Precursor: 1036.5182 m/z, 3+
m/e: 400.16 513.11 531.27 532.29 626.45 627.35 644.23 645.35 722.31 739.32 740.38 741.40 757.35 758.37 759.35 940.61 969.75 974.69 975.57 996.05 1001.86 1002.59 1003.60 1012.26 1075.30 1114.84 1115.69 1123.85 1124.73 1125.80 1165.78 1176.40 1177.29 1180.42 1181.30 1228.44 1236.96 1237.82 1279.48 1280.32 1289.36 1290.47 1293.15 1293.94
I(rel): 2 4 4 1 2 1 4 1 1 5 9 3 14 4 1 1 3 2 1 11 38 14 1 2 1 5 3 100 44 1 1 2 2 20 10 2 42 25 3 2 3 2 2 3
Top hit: DSNTILLPSNPGDVTSMVAQAM(+57.02)GVYGALTK (confidence 0.25); DSNTILLPSNPGDVTSM(+57.02)VAQAMGVYGALTK (confidence 0.10)
The peaks do not settle the modification site.
Observed mass: 3106.533 Da
Marked peaks for the leading candidate:
757.35,b7
740.38,b7-NH3
739.32,b7-H2O
531.27,b5
644.23,b6
513.11,b5-H2O
758.37,b7 13C
741.40,b7-NH3 13C
1289.36,y25++
1228.44,b24++
1176.40,y23++
645.35,b6 13C
532.29,b5 13C

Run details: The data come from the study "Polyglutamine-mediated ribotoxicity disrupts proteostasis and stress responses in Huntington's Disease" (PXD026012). Species in the dataset: Homo sapiens and Mus musculus. Sample conditions: method: CID, ion trap MS/MS peak list (MaxQuant). Proteins were subjected to digestion with trypsin. Fragment tolerance: 0.5 m/z.